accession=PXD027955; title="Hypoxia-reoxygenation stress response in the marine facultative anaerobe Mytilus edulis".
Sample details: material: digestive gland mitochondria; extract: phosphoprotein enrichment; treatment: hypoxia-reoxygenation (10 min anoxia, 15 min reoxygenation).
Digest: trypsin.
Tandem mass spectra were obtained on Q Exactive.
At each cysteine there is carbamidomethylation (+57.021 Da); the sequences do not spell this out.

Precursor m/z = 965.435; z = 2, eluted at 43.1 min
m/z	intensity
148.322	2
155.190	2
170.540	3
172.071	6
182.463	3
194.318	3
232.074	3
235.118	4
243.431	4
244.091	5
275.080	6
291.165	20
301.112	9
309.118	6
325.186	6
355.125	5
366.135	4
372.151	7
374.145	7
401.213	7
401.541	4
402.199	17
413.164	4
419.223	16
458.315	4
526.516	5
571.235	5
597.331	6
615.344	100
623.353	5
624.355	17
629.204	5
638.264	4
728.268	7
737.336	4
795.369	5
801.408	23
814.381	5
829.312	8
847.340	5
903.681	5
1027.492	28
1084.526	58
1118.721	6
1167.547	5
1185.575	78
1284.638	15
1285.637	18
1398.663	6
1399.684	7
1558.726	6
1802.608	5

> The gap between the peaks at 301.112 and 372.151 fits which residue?
The two peaks differ by 71.039; this matches alanine (A), residue mass 71.037.

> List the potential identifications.
GNEACNVTGPEGEPVQGSK
Match probability: 0.99

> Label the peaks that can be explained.
172.07 is b2; 232.07 is int(AC); 244.09 is int(NE); 275.08 is int(CN); 291.17 is y3; 301.11 is b3; 325.19 is int(PVQ); 355.13 is b4-NH3; 372.15 is b4; 401.21 is y4-H2O; 402.20 is y4-NH3; 413.16 is int(PEGE); 419.22 is y4; 597.33 is y6-H2O; 615.34 is y6; 629.20 is b6-NH3; 728.27 is b7-NH3; 801.41 is y8; 829.31 is b8-NH3; 1027.49 is y10; 1084.53 is y11; 1167.55 is y12-H2O; 1185.58 is y12; 1284.64 is y13; 1285.64 is y13 isotope; 1398.66 is y14; 1558.73 is y15

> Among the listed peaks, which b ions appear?
b2, b3 and b4.